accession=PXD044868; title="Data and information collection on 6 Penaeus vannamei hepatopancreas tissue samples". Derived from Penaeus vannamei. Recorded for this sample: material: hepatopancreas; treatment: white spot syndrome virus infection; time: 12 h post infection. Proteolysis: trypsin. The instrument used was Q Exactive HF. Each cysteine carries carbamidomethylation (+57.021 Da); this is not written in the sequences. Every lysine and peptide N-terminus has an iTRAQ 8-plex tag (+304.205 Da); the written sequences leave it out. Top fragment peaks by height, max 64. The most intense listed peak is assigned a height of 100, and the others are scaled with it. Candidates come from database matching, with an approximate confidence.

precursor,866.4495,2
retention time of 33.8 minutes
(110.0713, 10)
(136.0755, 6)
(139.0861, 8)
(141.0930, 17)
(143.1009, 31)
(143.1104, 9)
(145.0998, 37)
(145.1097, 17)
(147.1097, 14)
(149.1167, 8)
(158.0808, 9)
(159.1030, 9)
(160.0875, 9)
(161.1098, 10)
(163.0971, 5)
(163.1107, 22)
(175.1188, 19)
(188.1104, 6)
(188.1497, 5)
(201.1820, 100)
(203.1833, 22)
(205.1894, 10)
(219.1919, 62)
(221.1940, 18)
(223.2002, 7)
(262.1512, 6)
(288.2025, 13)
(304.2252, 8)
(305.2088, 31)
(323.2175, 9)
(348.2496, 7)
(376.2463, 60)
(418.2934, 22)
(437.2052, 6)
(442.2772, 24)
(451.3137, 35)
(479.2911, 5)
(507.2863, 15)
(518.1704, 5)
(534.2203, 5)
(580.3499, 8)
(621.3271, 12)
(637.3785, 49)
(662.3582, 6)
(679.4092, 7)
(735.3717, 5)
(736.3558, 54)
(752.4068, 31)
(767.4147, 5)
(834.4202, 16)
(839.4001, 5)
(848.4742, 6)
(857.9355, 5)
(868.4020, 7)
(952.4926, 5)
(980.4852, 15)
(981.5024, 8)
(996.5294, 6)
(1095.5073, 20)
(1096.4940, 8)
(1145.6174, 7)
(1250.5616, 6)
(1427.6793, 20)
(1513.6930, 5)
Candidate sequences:
* AMNDMLN[Deamidated]GEK, 99%
Matched intensity: 35%
Measured neutral mass: 1730.884 Da
Explained peaks:
451.31 y1
580.35 y2
637.38 y3
752.41 y4
996.53 y6
376.25 b1
507.29 b2
621.33 b3
736.36 b4
980.49 b6
1095.51 b7
735.37 y4-NH3
848.47 y5-NH3
348.25 a1
479.29 a2
857.94 precursor-NH3^2
305.21 cleaved tag